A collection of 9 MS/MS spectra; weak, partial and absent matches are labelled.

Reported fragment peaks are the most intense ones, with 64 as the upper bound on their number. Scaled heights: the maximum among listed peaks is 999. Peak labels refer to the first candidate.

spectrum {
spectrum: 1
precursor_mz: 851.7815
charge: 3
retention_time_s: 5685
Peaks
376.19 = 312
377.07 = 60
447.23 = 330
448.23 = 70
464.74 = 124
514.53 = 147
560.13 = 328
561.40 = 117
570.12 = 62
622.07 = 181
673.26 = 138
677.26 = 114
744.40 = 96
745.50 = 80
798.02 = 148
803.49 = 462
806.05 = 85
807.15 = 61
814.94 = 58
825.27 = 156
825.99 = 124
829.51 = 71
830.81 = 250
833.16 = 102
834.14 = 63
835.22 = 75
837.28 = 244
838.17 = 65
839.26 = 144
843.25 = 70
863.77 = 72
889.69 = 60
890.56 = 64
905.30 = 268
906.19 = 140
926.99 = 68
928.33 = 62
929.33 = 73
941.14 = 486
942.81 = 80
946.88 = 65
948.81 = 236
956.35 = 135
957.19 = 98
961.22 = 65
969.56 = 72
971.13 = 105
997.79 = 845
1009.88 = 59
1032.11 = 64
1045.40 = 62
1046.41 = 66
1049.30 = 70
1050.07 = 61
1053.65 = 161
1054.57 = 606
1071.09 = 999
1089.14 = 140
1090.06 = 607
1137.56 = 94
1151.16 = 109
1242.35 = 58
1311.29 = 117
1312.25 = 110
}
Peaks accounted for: 376.19 y1 +K[TMT6plex], 447.23 y2 +A, 560.13 y3 +I, 673.26 y4 +I, 744.40 y5 +A, 929.33 y7 +NA, 622.07 y10^2+ +PSE, 1311.29 b9, 905.30 b14^2+, 941.14 b15^2+ +A, 997.79 b16^2+ +I, 677.26 y11-H2O^2+, 377.07 y1 isotope, 448.23 y2 isotope, 1312.25 b9 isotope
Proposed peptide: [TMT6plex]-NLFMQMGMEPSENAAIIAK[TMT6plex] (0.90)

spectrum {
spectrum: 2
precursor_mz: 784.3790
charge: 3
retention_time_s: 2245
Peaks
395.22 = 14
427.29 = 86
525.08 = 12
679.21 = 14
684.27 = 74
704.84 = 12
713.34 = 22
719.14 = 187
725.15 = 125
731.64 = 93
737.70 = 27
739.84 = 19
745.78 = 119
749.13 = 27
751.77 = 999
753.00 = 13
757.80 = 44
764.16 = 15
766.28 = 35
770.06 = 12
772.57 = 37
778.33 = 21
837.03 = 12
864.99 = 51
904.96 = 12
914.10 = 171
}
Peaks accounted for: 757.80 y13^2+, 914.10 y17^2+, 864.99 y17-H3PO4^2+, 427.29 b3-H3PO4, 751.77 p-H3PO4^3+, 778.33 p-H2O^3+
Proposed peptide: [TMT6plex]-GGT[Phospho]PAGSTRGS[Phospho]PTRPNPPVR (0.35); else [TMT6plex]-GGT[Phospho]PAGS[Phospho]TRGSPTRPNPPVR (0.10); else [TMT6plex]-GGT[Phospho]PAGSTRGSPT[Phospho]RPNPPVR (0.05)

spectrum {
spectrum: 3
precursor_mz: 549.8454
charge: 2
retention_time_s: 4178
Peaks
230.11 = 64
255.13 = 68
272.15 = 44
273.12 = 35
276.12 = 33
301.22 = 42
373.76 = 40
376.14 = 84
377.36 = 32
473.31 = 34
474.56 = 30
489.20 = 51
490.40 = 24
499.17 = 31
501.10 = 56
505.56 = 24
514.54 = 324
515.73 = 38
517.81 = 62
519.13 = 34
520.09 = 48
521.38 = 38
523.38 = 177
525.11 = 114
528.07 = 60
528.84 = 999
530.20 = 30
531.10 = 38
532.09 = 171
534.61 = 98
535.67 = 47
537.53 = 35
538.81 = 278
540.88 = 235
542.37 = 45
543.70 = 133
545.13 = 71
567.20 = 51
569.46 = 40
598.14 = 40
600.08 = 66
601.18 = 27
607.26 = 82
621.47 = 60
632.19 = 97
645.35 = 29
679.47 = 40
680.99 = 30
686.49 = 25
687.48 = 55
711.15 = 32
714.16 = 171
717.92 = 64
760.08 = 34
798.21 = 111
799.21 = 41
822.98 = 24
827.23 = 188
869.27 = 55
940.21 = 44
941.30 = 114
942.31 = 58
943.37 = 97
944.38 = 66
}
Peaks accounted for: 499.17 y4, 598.14 y5 +V, 711.15 y6 +L, 798.21 y7 +S, 501.10 b3 +[TMT6plex]-ASL, 600.08 b4 +V, 714.16 b5 +N, 827.23 b6 +I, 540.88 p-H2O^2+, 601.18 b4 isotope, 799.21 y7 isotope
Proposed peptide: [TMT6plex]-ASLVNIPR (0.99)

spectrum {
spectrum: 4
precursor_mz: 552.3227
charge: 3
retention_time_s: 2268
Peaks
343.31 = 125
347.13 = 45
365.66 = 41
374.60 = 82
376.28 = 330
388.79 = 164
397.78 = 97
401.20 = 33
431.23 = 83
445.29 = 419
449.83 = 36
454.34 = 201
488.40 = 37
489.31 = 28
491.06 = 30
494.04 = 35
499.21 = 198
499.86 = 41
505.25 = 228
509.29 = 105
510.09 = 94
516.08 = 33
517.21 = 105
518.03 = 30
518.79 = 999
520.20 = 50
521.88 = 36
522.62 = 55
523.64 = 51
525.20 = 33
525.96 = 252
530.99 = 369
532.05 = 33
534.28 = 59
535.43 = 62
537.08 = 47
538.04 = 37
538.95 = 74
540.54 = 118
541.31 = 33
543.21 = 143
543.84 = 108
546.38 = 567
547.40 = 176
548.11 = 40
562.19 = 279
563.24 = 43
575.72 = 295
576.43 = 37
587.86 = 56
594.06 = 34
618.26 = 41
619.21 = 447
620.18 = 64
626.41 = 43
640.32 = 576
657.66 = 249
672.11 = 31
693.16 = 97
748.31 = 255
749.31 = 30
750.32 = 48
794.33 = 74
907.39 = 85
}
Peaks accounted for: 376.28 y1 +K[TMT6plex], 505.25 y2 +E, 562.19 y3 +G, 619.21 y4 +G, 748.31 y5 +E, 374.60 y5^2+, 431.23 y6^2+ +I, 530.99 y8^2+ +VT, 794.33 b5, 397.78 b5^2+, 907.39 b6 +I, 454.34 b6^2+, 518.79 b7^2+ +E, 575.72 b9^2+ +GG, 640.32 b10^2+ +E, 388.79 b5-H2O^2+, 445.29 b6-H2O^2+, 546.38 p-H2O^3+, 563.24 y3 isotope, 620.18 y4 isotope, 749.31 y5 isotope
Proposed peptide: [TMT6plex]-HINVTIEGGEK[TMT6plex] (0.99)

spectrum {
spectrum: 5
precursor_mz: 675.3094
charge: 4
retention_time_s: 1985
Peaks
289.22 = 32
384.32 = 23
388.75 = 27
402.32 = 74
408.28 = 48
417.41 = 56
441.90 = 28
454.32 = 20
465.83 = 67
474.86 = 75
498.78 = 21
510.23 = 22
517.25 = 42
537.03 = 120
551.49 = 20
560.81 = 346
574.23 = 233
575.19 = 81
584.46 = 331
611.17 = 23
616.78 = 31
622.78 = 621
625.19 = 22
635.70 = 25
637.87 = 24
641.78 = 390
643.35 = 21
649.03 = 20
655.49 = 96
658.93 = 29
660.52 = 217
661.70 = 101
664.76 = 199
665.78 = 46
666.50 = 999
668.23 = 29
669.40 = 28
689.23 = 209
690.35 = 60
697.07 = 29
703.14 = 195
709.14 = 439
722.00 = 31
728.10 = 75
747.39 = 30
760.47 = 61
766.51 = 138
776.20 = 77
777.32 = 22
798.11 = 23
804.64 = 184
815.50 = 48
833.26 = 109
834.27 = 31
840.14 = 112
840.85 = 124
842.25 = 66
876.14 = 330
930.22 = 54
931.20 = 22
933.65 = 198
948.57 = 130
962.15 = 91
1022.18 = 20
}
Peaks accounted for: 402.32 y3 +LNR, 517.25 y4 +D, 574.23 y5 +G, 689.23 y6 +D, 776.20 y7 +S, 833.26 y8 +G, 454.32 b2 +[TMT6plex]-SH, 668.23 b10^2+, 747.39 b12^2+ +SA, 537.03 b13^3+ +D, 840.85 b14^2+ +A, 560.81 b14^3+, 876.14 b15^2+ +A, 584.46 b15^3+, 933.65 b16^2+ +D, 622.78 b16^3+, 962.15 b17^2+ +G, 641.78 b17^3+, 709.14 b19^3+ +SD, 766.51 b21^3+ +GD, 575.19 y5 isotope, 690.35 y6 isotope, 777.32 y7 isotope, 834.27 y8 isotope
Proposed peptide: [TMT6plex]-SHLAEDSQTHSADAADGSDGDLNR (0.99)

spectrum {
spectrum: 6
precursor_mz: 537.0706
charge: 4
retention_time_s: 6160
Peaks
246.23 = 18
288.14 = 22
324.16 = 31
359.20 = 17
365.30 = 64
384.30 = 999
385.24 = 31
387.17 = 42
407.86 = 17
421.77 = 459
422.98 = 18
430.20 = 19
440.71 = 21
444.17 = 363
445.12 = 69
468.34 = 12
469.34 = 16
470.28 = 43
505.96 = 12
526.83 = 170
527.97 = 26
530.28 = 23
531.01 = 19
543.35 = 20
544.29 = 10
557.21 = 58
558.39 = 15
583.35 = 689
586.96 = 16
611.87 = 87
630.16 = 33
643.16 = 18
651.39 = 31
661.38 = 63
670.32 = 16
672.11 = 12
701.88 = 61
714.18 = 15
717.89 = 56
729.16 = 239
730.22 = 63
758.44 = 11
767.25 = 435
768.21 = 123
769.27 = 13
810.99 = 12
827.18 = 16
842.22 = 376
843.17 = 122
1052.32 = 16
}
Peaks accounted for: 530.28 y9^2+, 651.39 y11^2+ +EL, 701.88 y12^2+ +T
Proposed peptide: [TMT6plex]-SLAEITELIHTALLVHR (0.90)

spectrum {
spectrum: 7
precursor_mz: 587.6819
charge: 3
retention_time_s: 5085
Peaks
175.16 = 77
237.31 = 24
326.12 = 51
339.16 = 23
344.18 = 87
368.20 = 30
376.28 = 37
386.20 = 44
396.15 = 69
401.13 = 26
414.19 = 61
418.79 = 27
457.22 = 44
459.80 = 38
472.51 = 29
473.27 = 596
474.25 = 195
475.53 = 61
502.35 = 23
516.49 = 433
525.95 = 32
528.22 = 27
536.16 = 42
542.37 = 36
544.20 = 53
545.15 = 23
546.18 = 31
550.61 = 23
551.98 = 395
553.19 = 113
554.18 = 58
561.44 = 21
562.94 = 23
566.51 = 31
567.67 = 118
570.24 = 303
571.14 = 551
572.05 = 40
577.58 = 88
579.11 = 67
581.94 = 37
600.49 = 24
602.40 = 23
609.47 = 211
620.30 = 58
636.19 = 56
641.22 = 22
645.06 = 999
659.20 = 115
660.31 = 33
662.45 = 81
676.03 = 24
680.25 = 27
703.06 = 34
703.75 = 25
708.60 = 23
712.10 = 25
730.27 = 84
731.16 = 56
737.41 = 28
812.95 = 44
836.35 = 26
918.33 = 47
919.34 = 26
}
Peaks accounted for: 376.28 y1 +K[TMT6plex], 473.27 y2 +P, 544.20 y3 +A, 659.20 y4 +D, 730.27 y5 +A, 918.33 b7, 516.49 b8^2+ +I, 551.98 b9^2+ +A, 609.47 b10^2+ +D, 645.06 b11^2+ +A, 474.25 y2 isotope, 545.15 y3 isotope, 660.31 y4 isotope, 919.34 b7 isotope
Proposed peptide: [TMT6plex]-FSLNLGGIADAPK[TMT6plex] (0.90)

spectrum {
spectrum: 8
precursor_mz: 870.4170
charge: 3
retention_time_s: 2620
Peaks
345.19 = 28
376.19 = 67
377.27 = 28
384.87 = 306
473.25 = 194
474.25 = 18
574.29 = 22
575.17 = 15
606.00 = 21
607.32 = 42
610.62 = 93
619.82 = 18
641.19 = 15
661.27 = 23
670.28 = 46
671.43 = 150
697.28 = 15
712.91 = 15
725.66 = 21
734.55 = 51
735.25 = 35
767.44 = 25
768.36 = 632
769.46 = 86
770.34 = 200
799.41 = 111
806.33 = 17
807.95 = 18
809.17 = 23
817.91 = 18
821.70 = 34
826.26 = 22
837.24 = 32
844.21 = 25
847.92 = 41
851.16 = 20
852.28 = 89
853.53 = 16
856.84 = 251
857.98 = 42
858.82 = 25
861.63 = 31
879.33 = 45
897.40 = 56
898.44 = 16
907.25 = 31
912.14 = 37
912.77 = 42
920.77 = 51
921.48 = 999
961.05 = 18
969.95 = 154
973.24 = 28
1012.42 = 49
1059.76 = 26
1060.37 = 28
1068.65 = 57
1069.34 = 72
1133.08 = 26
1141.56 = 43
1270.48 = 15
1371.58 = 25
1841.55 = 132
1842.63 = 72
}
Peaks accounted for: 376.19 y1 +K[TMT6plex], 574.29 y3 +TP, 671.43 y4 +P, 768.36 y5 +P, 384.87 y5^2+, 897.40 y6 +E, 1012.42 y7 +D, 1141.56 y8 +E, 1371.58 y10 +TE, 1133.08 y20^2+, 345.19 b1 +[TMT6plex]-D, 697.28 b5, 670.28 b12^2+, 799.41 b14^2+ +EE, 856.84 b15^2+ +D, 1841.55 b16 +E, 921.48 b16^2+, 969.95 b17^2+ +P, 879.33 y6-H2O, 852.28 b7-NH3, 610.62 b11-H2O^2+, 661.27 b12-H2O^2+, 847.92 b15-H2O^2+, 473.25 y2 or b3, 769.46 y5 isotope, 898.44 y6 isotope, 1842.63 b16 isotope
Proposed peptide: [TMT6plex]-DGAHSGDPNSATEEDEPPTPK[TMT6plex] (0.99)

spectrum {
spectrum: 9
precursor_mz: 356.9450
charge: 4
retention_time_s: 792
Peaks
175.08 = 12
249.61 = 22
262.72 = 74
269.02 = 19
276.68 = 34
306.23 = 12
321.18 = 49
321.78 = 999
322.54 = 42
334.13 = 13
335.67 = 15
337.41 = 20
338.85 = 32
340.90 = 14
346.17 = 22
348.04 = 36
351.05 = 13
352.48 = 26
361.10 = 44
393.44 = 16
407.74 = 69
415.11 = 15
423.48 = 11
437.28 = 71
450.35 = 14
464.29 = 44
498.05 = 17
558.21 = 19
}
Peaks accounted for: 361.10 y3 +GER, 249.61 y4^2+ +H, 437.28 y7^2+ +YVI, 276.68 b3^2+ +[TMT6plex]-QGH, 407.74 b5^2+ +YV, 464.29 b6^2+ +I, 352.48 p-H2O^4+
Proposed peptide: [TMT6plex]-QGHYVIHGER (0.99)

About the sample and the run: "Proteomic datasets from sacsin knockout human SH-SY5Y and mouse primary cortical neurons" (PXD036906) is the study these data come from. The origin of the sample is Mus musculus. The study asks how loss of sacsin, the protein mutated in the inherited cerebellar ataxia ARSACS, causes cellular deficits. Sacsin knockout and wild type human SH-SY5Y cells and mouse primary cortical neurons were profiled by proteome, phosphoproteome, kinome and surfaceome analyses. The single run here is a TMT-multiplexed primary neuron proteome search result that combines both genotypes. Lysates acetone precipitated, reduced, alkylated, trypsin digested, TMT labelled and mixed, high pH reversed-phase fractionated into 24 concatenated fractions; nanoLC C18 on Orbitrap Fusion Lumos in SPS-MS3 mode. The digestion used trypsin. The data were collected using CID fragmentation. MS2 resolution: low (0.5 m/z tolerance).